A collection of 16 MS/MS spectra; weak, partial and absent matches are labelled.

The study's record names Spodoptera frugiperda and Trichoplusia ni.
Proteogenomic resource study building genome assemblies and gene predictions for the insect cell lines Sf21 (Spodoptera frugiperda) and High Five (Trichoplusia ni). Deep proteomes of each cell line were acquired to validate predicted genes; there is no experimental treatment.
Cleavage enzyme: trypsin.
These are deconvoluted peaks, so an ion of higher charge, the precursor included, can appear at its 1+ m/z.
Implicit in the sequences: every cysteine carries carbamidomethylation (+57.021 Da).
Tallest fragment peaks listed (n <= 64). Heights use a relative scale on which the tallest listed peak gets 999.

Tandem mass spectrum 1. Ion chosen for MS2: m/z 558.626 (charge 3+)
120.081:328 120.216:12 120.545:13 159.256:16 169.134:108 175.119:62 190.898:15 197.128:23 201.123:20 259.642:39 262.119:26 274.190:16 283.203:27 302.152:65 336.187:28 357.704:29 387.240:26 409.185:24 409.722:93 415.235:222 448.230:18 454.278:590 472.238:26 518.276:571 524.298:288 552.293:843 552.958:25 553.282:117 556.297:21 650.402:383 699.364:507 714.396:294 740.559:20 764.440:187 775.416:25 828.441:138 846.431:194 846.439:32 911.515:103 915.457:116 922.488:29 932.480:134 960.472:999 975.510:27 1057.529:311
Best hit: not identified

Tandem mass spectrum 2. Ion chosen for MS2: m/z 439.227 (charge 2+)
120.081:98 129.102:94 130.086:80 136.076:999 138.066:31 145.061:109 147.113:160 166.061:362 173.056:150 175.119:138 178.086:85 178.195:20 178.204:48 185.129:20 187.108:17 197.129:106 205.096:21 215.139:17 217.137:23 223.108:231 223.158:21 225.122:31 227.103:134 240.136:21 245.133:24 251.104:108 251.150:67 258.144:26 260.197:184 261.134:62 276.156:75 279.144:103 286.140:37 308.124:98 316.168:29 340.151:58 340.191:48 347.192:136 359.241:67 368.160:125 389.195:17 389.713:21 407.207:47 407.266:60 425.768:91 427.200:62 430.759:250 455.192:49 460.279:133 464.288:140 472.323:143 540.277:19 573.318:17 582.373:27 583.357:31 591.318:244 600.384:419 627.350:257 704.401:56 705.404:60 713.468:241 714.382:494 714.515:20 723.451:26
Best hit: YSYGFLK (confidence 95%)
Mods: none
Bond coverage: 6 of 6
Species: Trichoplusia ni
Fragment matches: 136.08 [imm(Y)], 714.38 [y6+], 627.35 [y5+], 223.11 [a2+], 260.20 [y2+], 147.11 [y1+], 464.29 [y4+], 368.16 [YGF internal], 251.10 [b2+], 120.08 [imm(F)], 308.12 [SYG internal], 129.10 [y1-H2O+], 130.09 [y1-NH3+], 407.27 [y3+], 455.19 [SYGF internal]

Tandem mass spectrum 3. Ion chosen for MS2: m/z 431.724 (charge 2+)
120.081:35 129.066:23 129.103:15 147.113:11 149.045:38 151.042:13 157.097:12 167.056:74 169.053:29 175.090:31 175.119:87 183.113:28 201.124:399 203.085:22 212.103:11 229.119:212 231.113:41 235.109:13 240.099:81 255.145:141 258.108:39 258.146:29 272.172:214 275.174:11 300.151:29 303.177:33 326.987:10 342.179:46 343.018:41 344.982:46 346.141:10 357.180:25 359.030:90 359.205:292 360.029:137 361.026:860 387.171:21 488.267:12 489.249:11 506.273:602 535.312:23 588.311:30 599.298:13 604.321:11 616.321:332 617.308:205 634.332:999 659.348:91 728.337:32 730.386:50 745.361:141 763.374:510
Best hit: VEQFSPR (confidence 98%)
Mods: none
Bond coverage: 6 of 6
Fragment matches: 634.33 [y5+], 506.27 [y4+], 763.37 [y6+], 201.12 [a2+], 616.32 [y5-H2O+], 359.21 [y3+], 272.17 [y2+], 229.12 [b2+], 617.31 [y5-NH3+], 745.36 [y6-H2O+], 255.15 [y2-NH3+], 175.12 [y1+], 240.10 [EQ-H2O internal], 342.18 [y3-NH3+], 258.11 [EQ internal], 120.08 [imm(F)], 357.18 [b3+], 235.11 [FS internal], 488.27 [y4-H2O+], 489.25 [y4-NH3+]

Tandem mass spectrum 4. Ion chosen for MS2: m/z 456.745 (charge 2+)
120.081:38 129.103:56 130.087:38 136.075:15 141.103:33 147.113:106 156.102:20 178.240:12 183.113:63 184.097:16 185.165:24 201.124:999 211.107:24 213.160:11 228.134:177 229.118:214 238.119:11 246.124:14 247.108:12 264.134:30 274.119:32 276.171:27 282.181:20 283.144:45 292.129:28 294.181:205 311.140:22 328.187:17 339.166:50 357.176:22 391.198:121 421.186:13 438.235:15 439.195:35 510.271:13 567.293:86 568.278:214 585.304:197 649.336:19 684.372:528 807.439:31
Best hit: DLVQYFK (confidence 45%)
Fragment matches: 201.12 [a2+], 684.37 [y5+], 229.12 [b2+], 568.28 [y4-NH3+], 294.18 [y2+], 585.30 [y4+], 228.13 [VQ internal], 391.20 [VQY internal], 147.11 [y1+], 567.29 [y4-H2O+], 129.10 [y1-H2O+], 283.14 [YF-CO internal], 130.09 [y1-NH3+], 120.08 [imm(F)], 439.20 [QYF internal], 264.13 [QY-CO internal], 292.13 [QY internal], 276.17 [y2-H2O+], 185.17 [LV-CO internal], 211.11 [b2-H2O+], 311.14 [YF internal], 328.19 [b3+], 438.24 [b4-H2O+], 136.08 [imm(Y)], 213.16 [LV internal]

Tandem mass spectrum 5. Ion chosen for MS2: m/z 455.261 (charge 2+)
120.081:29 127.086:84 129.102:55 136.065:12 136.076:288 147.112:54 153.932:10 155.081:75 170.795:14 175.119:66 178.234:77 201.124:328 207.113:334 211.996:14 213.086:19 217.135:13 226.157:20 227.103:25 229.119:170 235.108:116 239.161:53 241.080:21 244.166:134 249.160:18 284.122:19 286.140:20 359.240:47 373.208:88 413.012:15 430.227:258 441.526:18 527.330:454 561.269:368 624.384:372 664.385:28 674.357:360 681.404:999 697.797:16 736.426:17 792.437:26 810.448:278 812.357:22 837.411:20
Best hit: VEGPPALAR (confidence 95%)
Mods: none
Bond coverage: 6 of 8
Fragment matches: 681.40 [y7+], 527.33 [y5+], 624.38 [y6+], 201.12 [a2+], 810.45 [y8+], 229.12 [b2+], 127.09 [GP-CO internal], 155.08 [GP internal], 175.12 [y1+], 359.24 [y3+], 664.39 [y7-NH3+], 792.44 [y8-H2O+], 286.14 [b3+], 284.12 [EGP internal]

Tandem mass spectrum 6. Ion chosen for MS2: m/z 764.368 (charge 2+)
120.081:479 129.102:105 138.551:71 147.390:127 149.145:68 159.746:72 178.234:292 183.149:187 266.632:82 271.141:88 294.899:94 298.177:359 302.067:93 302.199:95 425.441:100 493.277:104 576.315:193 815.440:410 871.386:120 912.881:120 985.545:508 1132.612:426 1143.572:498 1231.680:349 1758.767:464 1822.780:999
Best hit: unidentified

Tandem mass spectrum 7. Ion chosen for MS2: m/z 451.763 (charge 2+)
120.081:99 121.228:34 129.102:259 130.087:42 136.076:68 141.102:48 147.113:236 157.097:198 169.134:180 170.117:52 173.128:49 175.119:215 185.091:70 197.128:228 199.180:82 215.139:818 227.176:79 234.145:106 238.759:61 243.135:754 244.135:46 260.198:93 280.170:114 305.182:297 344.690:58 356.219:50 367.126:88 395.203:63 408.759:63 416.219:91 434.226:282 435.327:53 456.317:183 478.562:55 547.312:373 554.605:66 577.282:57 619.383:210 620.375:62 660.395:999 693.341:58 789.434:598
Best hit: LELLEASK (confidence 99%)
Mods: none
Bond coverage: 7 of 7
Fragment matches: 660.40 [y6+], 215.14 [a2+], 243.14 [b2+], 789.43 [y7+], 547.31 [y5+], 305.18 [y3+], 434.23 [y4+], 129.10 [y1-H2O+], 147.11 [y1+], 234.15 [y2+], 416.22 [y4-H2O+], 199.18 [LL-CO internal], 227.18 [LL internal], 356.22 [b3+], 244.14 [b2+ M+1], 130.09 [y1-NH3+]

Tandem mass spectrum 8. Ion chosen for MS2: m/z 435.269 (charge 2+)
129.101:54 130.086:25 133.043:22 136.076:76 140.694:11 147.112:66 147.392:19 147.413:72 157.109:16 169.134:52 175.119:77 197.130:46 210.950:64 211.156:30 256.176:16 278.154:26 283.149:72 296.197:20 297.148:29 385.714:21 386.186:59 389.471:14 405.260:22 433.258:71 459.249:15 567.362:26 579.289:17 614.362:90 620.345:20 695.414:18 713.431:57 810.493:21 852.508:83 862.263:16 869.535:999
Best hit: RVPTLQR (confidence 60%)
Fragment matches: 869.54 [precursor+], 614.36 [y5+], 175.12 [y1+], 713.43 [y6+], 567.36 [b5+], 695.41 [b6+], 256.18 [b2+], 157.11 [y1-H2O+]

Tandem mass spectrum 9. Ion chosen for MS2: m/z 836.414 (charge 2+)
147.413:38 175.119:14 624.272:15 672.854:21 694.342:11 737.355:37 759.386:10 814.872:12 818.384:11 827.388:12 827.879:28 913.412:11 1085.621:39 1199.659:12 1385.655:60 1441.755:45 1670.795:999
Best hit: DDLENLPQKRCQR (confidence 80%)
Fragment matches: 1441.76 [y11+], 1085.62 [y8+], 175.12 [y1+], 1199.66 [y9+]

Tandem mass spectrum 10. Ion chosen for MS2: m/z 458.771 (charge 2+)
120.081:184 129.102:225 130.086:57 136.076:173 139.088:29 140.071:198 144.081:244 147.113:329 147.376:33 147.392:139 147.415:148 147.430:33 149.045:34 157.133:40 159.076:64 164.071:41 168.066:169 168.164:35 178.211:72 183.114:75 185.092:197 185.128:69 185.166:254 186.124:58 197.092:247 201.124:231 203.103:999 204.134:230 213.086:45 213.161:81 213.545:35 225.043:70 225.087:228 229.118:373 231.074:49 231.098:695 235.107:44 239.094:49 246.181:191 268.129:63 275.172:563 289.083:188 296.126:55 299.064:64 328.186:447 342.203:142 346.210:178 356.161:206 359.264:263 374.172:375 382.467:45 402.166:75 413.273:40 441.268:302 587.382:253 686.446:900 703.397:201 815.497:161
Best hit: TEVEVLVK (confidence 90%)
Mods: none
Bond coverage: 6 of 7
Species: Trichoplusia ni
Fragment matches: 203.10 [a2+], 686.45 [y6+], 231.10 [b2+], 328.19 [VEV internal], 147.11 [y1+], 359.26 [y3+], 587.38 [y5+], 129.10 [y1-H2O+], 246.18 [y2+], 815.50 [y7+], 342.20 [EVL internal], 130.09 [y1-NH3+], 213.09 [b2-H2O+]

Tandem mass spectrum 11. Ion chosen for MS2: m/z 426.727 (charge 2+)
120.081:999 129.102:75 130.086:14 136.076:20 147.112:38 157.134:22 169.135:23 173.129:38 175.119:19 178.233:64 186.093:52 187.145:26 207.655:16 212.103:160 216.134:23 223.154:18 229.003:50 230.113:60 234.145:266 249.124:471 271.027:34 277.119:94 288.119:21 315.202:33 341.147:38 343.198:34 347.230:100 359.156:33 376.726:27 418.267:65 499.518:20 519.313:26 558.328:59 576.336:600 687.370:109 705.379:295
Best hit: FEGTAISK (confidence 99%)
Mods: none
Bond coverage: 7 of 7
Species: Trichoplusia ni
Fragment matches: 120.08 [imm(F)], 576.34 [y6+], 249.12 [a2+], 705.38 [y7+], 234.15 [y2+], 212.10 [GTA-H2O internal], 687.37 [y7-H2O+], 347.23 [y3+], 277.12 [b2+], 129.10 [y1-H2O+], 418.27 [y4+], 230.11 [GTA internal], 558.33 [y6-H2O+], 147.11 [y1+], 343.20 [GTAI internal], 359.16 [EGTA internal], 519.31 [y5+], 216.13 [y2-H2O+], 288.12 [EGT internal], 130.09 [y1-NH3+]

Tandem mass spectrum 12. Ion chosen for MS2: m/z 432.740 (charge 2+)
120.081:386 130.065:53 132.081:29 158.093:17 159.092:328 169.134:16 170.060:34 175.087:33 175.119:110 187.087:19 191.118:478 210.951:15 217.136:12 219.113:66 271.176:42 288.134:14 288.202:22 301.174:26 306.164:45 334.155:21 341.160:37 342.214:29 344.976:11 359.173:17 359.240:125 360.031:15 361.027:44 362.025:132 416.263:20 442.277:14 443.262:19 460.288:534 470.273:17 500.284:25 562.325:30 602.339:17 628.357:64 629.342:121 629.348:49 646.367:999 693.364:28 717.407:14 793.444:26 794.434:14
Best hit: AFWTALR (confidence 98%)
Mods: none
Bond coverage: 6 of 6
Fragment matches: 646.37 [y5+], 460.29 [y4+], 191.12 [a2+], 120.08 [imm(F)], 159.09 [imm(W)], 359.24 [y3+], 629.34 [y5-NH3+], 175.12 [y1+], 219.11 [b2+], 628.36 [y5-H2O+], 271.18 [y2-NH3+], 341.16 [WTA-H2O internal], 342.21 [y3-NH3+], 793.44 [y6+], 288.20 [y2+], 334.16 [FW internal], 443.26 [y4-NH3+], 158.09 [y1-NH3+], 359.17 [WTA internal], 442.28 [y4-H2O+], 288.13 [WT internal]

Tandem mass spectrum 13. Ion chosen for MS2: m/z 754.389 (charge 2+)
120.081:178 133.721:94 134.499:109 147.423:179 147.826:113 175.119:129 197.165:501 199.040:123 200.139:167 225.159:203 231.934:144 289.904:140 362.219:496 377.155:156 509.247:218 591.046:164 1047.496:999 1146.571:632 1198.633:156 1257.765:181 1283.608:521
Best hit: no confident match

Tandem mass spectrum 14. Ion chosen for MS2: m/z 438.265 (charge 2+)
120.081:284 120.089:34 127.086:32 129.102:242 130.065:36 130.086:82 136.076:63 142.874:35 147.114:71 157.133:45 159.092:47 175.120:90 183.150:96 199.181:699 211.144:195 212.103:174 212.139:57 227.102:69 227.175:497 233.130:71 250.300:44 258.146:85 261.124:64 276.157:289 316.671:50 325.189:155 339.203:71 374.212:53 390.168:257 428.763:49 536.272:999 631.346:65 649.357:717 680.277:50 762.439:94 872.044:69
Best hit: ILLPYEK (confidence 85%)
Mods: none
Bond coverage: 5 of 6
Species: Trichoplusia ni
Fragment matches: 536.27 [y4+], 649.36 [y5+], 199.18 [a2+], 227.18 [b2+], 276.16 [y2+], 390.17 [PYE internal], 129.10 [y1-H2O+], 211.14 [LP internal], 183.15 [LP-CO internal], 762.44 [y6+], 258.15 [y2-H2O+], 130.09 [y1-NH3+], 147.11 [y1+], 233.13 [PY-CO internal], 631.35 [y5-H2O+], 261.12 [PY internal], 136.08 [imm(Y)], 316.67 [y5-NH3++]

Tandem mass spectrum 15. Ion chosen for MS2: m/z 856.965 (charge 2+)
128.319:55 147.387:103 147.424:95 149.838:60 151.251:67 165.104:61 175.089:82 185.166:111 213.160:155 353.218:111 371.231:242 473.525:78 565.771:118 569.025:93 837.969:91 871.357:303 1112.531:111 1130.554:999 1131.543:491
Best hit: unidentified

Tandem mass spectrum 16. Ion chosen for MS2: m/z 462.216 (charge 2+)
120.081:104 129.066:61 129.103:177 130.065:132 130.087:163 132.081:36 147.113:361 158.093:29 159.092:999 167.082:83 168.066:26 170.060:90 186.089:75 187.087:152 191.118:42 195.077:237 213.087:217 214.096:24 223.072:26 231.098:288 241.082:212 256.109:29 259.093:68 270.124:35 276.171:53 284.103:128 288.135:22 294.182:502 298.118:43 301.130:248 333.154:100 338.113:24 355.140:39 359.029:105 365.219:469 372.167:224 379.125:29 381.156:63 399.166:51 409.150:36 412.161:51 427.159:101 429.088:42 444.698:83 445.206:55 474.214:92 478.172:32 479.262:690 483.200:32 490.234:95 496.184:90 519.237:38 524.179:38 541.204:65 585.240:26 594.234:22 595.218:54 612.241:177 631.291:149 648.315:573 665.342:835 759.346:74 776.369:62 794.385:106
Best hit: EEWNAFK (confidence 99%)
Mods: none
Bond coverage: 6 of 6
Fragment matches: 159.09 [imm(W)], 665.34 [y5+], 479.26 [y4+], 648.32 [y5-NH3+], 294.18 [y2+], 365.22 [y3+], 147.11 [y1+], 231.10 [a2+], 301.13 [WN internal], 372.17 [WNA internal], 241.08 [b2-H2O+], 129.10 [y1-H2O+], 612.24 [b5-H2O+], 130.09 [y1-NH3+], 794.39 [y6+], 120.08 [imm(F)], 427.16 [b3-H2O+], 333.15 [NAF internal], 186.09 [NA internal], 259.09 [b2+], 541.20 [b4-H2O+], 776.37 [y6-H2O+], 276.17 [y2-H2O+], 519.24 [WNAF internal], 158.09 [NA-CO internal]